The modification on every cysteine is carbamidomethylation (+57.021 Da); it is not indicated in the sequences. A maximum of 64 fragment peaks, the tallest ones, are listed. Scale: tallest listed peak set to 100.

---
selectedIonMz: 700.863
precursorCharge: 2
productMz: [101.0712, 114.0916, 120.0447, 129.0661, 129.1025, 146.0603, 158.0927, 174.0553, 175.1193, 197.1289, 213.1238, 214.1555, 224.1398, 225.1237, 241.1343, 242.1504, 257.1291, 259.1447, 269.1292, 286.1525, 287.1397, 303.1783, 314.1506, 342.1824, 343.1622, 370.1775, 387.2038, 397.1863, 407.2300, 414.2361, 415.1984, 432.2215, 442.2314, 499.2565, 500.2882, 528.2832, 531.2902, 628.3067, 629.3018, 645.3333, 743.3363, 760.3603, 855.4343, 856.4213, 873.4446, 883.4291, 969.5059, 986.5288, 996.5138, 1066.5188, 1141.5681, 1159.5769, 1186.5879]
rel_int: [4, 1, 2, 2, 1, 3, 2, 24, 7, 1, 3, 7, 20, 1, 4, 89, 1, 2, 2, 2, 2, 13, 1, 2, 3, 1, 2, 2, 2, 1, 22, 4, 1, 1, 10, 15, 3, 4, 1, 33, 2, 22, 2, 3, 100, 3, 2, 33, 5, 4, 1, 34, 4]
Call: no reliable match

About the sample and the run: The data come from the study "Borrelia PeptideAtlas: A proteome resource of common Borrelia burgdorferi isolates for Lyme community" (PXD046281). Sample species: Borreliella burgdorferi. Experimental condition: run type: fraction series; strain: B31-5A4; extract: total proteome, high pH reversed-phase fractionation; fraction: fraction 8.